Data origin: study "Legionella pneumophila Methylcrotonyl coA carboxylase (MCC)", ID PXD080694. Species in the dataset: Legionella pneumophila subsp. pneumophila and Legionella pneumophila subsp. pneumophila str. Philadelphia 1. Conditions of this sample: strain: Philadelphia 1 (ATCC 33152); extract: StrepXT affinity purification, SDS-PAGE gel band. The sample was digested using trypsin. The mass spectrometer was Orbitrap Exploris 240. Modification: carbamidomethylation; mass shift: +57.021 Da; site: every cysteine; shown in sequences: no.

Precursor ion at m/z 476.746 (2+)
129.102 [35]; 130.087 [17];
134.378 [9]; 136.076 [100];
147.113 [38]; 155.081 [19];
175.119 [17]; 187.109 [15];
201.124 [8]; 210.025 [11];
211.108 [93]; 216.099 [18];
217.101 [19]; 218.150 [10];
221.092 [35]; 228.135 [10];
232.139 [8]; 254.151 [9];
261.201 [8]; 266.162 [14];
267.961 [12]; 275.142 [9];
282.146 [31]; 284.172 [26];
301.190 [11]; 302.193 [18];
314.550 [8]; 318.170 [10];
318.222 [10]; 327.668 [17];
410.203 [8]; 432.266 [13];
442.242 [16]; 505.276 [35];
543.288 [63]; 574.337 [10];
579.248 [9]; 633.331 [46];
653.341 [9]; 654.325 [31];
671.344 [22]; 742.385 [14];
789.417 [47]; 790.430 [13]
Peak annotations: 147.11 = y1+ +K, 284.17 = y2+ +H, 442.24 = y4+ +SA, 543.29 = y5+ +T, 671.34 = y6+ +Q, 742.39 = y7+ +A, 211.11 = b2+ +LD(-18.01), 282.15 = b3+ +A, 410.20 = b4+ +Q, 129.10 = y1-H2O+, 130.09 = y1-NH3+, 266.16 = y2-H2O+, 653.34 = y6-H2O+, 654.33 = y6-NH3+, 327.67 = y6-NH3++, 254.15 = a3+
Proposed peptide: LD(-18.01)AQTSAHK (confidence 90%)
Mods: dehydration on D2
Formula: C40H65N13O14
Bond coverage: 6 of 8
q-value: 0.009
Source protein: Biotin carboxylase (lpg1829, Q5ZUG9)
Position in protein: 596-604
Species: Legionella pneumophila
Order taken from the database: L1-D2, S6-A7